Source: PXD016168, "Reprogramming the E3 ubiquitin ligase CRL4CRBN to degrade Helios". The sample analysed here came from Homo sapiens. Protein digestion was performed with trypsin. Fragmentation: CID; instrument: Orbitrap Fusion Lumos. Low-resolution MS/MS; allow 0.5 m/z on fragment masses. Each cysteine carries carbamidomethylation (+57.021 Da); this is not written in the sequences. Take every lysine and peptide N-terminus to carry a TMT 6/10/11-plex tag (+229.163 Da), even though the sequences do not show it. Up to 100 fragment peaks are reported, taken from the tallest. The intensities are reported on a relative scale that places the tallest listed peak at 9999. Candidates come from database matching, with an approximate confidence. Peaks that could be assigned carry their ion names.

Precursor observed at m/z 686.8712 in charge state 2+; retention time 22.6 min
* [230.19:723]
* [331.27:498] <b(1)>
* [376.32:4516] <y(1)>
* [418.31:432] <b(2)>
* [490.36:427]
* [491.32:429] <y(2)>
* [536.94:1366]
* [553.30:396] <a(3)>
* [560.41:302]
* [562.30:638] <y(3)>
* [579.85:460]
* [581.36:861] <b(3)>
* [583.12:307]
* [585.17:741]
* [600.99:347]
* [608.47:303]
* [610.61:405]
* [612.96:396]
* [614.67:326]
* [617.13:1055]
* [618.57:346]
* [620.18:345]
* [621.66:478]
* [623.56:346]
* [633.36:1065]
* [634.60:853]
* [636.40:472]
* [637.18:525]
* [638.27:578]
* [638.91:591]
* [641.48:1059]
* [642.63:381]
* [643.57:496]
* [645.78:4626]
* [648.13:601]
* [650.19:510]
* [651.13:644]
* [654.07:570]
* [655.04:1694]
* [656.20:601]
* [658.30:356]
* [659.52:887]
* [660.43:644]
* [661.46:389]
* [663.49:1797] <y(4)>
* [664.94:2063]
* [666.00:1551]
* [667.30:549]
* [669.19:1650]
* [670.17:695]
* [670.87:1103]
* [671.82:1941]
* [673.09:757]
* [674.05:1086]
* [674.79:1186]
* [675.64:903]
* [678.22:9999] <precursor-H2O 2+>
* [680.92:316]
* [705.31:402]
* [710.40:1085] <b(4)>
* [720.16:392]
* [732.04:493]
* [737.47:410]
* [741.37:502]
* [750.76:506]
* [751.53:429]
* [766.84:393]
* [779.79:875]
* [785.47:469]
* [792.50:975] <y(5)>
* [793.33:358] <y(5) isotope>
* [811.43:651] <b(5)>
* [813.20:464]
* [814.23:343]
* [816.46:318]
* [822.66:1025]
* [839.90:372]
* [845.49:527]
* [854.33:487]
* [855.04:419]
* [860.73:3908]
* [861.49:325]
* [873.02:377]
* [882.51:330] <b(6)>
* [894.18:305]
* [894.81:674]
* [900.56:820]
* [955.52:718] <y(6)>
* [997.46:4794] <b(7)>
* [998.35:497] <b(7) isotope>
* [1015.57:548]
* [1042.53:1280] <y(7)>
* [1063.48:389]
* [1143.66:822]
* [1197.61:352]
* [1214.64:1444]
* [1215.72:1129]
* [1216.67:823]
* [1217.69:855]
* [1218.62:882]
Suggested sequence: TSYETADK (prob. 99%)
Monoisotopic mass: 1371.7288 Da
Share of listed intensity explained: 33%
Backbone bonds with an ion: 7 of 7
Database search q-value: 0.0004
Source protein: Calpain-7 (CAPN7, Q9Y6W3)
Protein positions: 123-130
Precursor neutral mass: 1371.728 Da
Order taken from the database: none